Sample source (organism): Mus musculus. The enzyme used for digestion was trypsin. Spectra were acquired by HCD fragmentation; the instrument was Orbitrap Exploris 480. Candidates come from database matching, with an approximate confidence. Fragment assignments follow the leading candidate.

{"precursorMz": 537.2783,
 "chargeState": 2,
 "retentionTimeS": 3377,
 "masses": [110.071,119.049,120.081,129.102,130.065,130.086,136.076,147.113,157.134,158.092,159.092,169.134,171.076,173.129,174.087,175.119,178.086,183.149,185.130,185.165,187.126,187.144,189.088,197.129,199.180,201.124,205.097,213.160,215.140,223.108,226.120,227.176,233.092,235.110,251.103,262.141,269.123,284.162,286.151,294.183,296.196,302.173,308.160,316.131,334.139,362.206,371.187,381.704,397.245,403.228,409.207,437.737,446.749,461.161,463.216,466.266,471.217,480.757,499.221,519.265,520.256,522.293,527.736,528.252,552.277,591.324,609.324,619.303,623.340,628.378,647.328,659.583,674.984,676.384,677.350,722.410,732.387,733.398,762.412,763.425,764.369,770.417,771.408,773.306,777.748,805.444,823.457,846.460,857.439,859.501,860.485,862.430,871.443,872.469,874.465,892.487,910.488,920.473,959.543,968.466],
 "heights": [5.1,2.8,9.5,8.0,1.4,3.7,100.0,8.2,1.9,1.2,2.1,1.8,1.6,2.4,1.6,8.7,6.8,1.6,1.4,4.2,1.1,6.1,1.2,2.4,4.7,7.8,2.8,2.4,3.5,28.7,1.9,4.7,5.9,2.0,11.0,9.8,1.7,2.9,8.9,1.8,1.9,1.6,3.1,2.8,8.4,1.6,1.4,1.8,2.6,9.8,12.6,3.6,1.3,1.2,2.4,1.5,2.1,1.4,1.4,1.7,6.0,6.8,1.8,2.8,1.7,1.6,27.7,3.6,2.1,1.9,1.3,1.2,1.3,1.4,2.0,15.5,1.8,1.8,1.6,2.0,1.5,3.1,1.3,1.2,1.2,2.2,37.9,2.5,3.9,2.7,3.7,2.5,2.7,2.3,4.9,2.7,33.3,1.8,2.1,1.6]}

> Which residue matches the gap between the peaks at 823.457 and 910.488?
That is a gap of 87.031, so it matches serine (S) (residue mass 87.032).

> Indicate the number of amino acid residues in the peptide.
9 residues.

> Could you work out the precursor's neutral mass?
The calculation (m/z − 1.00728) × 2 returns 1072.542 Da.

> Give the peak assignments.
147.113: y1 +K, 262.141: y2 +D, 409.207: y3 +F, 522.293: y4 +L, 609.324: y5 +S, 722.410: y6 +L, 823.457: y7 +T, 910.488: y8 +S, 251.103: b2 +YS, 129.102: y1-H2O, 130.086: y1-NH3, 805.444: y7-H2O, 403.228: y7-H2O^2+, 892.487: y8-H2O, 446.749: y8-H2O^2+, 233.092: b2-H2O, 334.139: b3-H2O, 223.108: a2, 171.076: int ST-H2O, 173.129: int LS-CO, 187.144: int TL-CO, 189.088: int ST, 197.129: int TL-H2O, 201.124: int LS, 215.140: int TL, 284.162: int STL-H2O, 302.173: int STL, 120.081: imm. F, 136.076: imm. Y

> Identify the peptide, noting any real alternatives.
YSTLSLFDK
Match probability: 99%